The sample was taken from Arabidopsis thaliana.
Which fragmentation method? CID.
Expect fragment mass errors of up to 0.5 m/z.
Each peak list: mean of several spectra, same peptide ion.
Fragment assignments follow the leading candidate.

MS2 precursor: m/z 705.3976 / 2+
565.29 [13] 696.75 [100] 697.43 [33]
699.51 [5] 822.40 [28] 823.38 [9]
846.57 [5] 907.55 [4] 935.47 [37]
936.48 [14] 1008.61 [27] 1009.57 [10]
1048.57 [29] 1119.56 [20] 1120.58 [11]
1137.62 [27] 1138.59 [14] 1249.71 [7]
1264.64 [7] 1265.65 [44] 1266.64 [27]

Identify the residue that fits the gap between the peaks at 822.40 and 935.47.
Delta = 113.07; match: leucine or isoleucine (L/I) (residue mass 113.08).

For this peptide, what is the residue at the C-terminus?
Lysine, K.

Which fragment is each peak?
  565.29 b3+
  696.75 prec-H2O++
  699.51 y5-NH3+
  822.40 b5+
  823.38 b5+ M+1
  907.55 a6+
  935.47 b6+
  936.48 b6+ M+1
  1008.61 y7+
  1009.57 y7+ M+1
  1048.57 b7+
  1119.56 b8+
  1137.62 y8+
  1138.59 y8+ M+1

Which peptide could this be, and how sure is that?
(+144.10)-QEYEQLIAK(+144.10)
Est. probability: 0.99

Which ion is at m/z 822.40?
At m/z 822.40: b5+, corresponding to the first 5 residues (QEYEQ), charge 1+.

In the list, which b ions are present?
b3, b5, b6, b7 and b8.

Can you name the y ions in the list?
y7 and y8.